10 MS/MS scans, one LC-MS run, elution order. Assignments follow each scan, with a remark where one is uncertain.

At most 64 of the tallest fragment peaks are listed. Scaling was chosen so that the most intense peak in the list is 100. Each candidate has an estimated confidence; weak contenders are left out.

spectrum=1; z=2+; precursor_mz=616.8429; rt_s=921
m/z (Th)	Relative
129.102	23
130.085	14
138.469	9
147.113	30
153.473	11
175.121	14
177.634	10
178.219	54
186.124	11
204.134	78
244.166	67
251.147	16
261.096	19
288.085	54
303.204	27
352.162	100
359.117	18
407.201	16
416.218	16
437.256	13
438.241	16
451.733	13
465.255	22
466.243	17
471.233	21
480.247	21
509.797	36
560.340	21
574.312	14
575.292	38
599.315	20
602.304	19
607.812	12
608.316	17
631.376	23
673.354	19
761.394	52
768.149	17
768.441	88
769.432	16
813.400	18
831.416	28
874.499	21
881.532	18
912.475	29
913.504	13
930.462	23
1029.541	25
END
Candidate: VDHIHAGTVVGK
Match confidence: near certain
Runners-up: none close
Marked peaks:
y1-H2O	129.102
y1-NH3	130.085
y1	147.113
y2-H2O	186.124
y2	204.134
y3	303.204
b3	352.162
b8-H2O^2	407.201
y10^2	509.797
y6	560.340
a5	574.312
b5	602.304
p-NH3^2	608.316
y7	631.376
b6	673.354
y8	768.441
b8-H2O	813.400
b8	831.416
y9	881.532
b9-H2O	912.475
b9	930.462
b10	1029.541

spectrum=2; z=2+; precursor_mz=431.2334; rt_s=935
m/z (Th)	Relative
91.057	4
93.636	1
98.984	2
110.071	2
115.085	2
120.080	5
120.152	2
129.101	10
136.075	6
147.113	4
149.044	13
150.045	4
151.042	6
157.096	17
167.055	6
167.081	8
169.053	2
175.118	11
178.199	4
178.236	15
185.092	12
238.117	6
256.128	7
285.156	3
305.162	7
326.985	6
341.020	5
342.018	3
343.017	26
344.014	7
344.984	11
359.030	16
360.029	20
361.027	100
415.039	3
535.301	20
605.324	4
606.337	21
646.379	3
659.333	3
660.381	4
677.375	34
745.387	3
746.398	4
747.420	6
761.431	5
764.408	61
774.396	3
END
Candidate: PSAAGGVFR
Match confidence: near certain
Runners-up: none close
From protein: Uncharacterized protein (I4F81_000496, A0ACC3BIZ8)
Marked peaks:
immonium F	120.080
a2	157.096
b2-H2O	167.081
y1	175.118
b2	185.092
b3-H2O	238.117
b3	256.128
int AGGV	285.156
y2-NH3	305.162
y5	535.301
y6	606.337
y7	677.375
y8-H2O	746.398
y8	764.408

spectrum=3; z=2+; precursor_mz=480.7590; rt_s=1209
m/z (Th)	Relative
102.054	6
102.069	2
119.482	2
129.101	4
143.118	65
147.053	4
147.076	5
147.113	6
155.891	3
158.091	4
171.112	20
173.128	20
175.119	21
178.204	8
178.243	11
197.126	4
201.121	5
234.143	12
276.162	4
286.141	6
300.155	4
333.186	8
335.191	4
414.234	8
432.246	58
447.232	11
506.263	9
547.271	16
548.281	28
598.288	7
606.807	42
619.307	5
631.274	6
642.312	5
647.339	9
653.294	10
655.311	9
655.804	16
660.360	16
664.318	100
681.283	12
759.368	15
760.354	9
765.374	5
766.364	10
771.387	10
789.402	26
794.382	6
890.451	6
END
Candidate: GLEIDPTSK at M+1
Match confidence: near certain
Runners-up: none close
From protein: Uncharacterized protein (I4F81_002196, A0ACC3BPD6)
Marked peaks:
immonium E	102.054
y1-H2O	129.101
a2	143.118
y1	147.113
b2	171.112
y2	234.143
int PTS	286.141
b3	300.155
y3	335.191
y4-H2O	414.234
y4	432.246
y5	547.271
y6	660.360
y7-H2O	771.387
y7	789.402

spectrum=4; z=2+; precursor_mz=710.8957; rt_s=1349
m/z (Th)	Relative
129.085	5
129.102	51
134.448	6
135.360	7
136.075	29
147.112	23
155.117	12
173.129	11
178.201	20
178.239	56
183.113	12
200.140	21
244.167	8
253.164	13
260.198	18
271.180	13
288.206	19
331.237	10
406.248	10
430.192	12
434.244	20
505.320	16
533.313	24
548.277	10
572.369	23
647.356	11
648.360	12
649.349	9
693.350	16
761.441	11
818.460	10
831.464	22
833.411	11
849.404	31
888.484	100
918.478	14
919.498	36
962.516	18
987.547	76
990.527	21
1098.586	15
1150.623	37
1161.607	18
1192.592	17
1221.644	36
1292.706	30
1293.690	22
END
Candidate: KAAYVGGSDLQALK
Match confidence: near certain
Runners-up: none close
Marked peaks:
y1-H2O	129.102
immonium Y	136.075
y1	147.112
b2-NH3	183.113
b2	200.140
b3-H2O	253.164
y2	260.198
b3	271.180
y3	331.237
a4	406.248
b4	434.244
a5	505.320
b5	533.313
y5	572.369
b7	647.356
y8	831.464
b9	849.404
y9	888.484
b10	962.516
y10	987.547
y11	1150.623
b12	1161.607
y12	1221.644
y13	1292.706

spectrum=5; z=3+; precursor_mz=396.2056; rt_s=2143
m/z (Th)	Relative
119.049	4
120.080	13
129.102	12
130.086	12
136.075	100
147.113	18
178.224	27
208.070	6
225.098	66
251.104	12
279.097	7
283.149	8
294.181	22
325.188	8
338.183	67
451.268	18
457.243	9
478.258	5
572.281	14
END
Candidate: SHILYDYFK at M+1
Match confidence: near certain
Runners-up: none close
Marked peaks:
immonium F	120.080
y1-H2O	129.102
y1-NH3	130.086
immonium Y	136.075
y1	147.113
b2	225.098
int YD-CO	251.104
int YD	279.097
y2	294.181
b3	338.183
b4	451.268
y3	457.243

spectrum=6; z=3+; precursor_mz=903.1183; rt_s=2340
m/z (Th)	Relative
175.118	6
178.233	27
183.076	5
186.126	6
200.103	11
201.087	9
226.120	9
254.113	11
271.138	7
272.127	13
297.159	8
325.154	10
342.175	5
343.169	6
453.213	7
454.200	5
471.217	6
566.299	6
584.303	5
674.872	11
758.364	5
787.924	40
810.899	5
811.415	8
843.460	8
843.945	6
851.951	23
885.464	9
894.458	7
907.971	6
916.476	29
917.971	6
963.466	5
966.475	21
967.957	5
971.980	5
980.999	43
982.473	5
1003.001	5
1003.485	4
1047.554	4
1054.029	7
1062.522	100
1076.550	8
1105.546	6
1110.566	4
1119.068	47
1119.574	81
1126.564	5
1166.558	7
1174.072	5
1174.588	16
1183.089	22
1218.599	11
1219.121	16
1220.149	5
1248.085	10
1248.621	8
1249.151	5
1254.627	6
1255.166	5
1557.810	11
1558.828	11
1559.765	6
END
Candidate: no reliable match

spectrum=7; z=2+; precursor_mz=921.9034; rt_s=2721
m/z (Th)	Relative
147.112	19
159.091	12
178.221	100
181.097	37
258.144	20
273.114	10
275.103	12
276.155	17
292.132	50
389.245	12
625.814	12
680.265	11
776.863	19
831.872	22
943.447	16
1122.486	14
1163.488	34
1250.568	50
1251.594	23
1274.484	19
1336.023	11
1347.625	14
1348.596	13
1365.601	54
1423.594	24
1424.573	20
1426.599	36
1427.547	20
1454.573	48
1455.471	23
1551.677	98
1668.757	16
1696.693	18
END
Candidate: YQWDSGYFQQEIEK with a sodium ion in place of a proton (+21.982 Da) (unlocalised)
Match confidence: very likely
Runners-up: none close
From protein: Photosystem II CP47 reaction center protein (psbB, Q1XDG4)
Marked peaks:
y1	147.112
immonium W	159.091
y2-H2O	258.144
b2-NH3	275.103
y2	276.155
b2	292.132
y3	389.245
b5	680.265
y13-NH3^2	831.872
y7	943.447
y10	1250.568
y11	1365.601
b11	1454.573
y12	1551.677
b13	1696.693

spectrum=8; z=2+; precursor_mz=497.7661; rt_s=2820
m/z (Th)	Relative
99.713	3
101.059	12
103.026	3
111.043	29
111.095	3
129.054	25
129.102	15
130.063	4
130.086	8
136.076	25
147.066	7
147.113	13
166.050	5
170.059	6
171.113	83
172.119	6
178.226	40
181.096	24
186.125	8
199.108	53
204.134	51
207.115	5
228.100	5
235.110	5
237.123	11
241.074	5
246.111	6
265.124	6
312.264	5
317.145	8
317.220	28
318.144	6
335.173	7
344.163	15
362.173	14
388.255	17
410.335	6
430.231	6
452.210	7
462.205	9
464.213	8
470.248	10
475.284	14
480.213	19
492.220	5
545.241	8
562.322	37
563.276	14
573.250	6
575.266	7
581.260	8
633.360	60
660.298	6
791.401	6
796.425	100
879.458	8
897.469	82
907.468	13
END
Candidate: PTYASSAIGK
Match confidence: near certain
Runners-up: none close
From protein: C-phycocyanin alpha chain (cpcA, Q1XDA9)
Marked peaks:
y1-H2O	129.102
y1-NH3	130.086
immonium Y	136.076
y1	147.113
a2	171.113
b2-H2O	181.096
y2-H2O	186.125
b2	199.108
y2	204.134
int YA-CO	207.115
int ASS-H2O	228.100
int YA	235.110
int ASS	246.111
int ASSA	317.145
y3	317.220
b3-H2O	344.163
b3	362.173
y4	388.255
y5	475.284
y6	562.322
y7	633.360
b7-H2O	660.298
b8	791.401
y8	796.425
y9-H2O	879.458
y9	897.469

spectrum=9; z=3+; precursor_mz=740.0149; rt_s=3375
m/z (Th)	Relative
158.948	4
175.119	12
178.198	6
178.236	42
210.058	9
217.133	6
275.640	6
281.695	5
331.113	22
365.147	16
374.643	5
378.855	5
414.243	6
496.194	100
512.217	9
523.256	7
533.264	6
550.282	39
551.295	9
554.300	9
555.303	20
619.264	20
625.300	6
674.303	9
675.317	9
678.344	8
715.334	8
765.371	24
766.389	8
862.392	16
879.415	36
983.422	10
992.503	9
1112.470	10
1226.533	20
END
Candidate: GGLDFLKDDENINSQPFMR with a sodium ion in place of a proton (+21.982 Da); the site is not settled
Match confidence: very likely
Runners-up: none close
Marked peaks:
y1	175.119
y4^2	275.640
b4	365.147
b5	512.217
y4-NH3	533.264
y4	550.282
b6	625.300
y5	678.344
y6	765.371
y7-NH3	862.392
y7	879.415
y8	992.503
b10	1112.470
b11	1226.533

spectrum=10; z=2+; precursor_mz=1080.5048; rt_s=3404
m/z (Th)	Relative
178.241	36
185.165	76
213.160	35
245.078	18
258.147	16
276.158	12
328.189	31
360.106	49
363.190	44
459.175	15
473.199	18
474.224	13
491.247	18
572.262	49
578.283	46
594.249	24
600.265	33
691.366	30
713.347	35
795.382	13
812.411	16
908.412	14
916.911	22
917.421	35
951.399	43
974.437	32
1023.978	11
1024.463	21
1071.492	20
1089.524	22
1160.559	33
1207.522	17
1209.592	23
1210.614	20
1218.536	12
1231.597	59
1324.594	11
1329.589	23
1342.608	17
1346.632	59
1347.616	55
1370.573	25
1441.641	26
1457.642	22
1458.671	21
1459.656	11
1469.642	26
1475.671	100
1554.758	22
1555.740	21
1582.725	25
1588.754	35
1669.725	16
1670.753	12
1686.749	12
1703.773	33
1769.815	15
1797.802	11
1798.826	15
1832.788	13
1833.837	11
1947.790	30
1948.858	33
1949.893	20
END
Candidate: LVDEDIEDAANYVLSQSEK with a sodium ion in place of a proton (+21.982 Da) (unlocalised)
Match confidence: very likely
Runners-up: none close
Marked peaks:
a2	185.165
b2	213.160
int DE	245.078
y2-H2O	258.147
y2	276.158
b3	328.189
int DED	360.106
y3	363.190
int VDED	459.175
y4-NH3	474.224
y4	491.247
b5	572.262
y5	578.283
y6	691.366
y16-NH3^2	908.412
y16^2	916.911
b8	951.399
y17^2	974.437
y18^2	1023.978
p-H2O^2	1071.492
b11	1207.522
y11	1209.592
y12-NH3	1329.589
y12	1346.632
b12	1370.573
y13-H2O	1457.642
b13	1469.642
y13	1475.671
b14	1582.725
y14	1588.754
b15	1669.725
y15-NH3	1686.749
y15	1703.773
b16	1797.802
y16	1832.788

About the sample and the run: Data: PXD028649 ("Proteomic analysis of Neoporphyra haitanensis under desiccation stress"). The analysed material came from Pyropia haitanensis. The sample: material: thalli; treatment: hydrated (control). The digesting enzyme was trypsin. Which instrument and fragmentation? Orbitrap Fusion Lumos and HCD.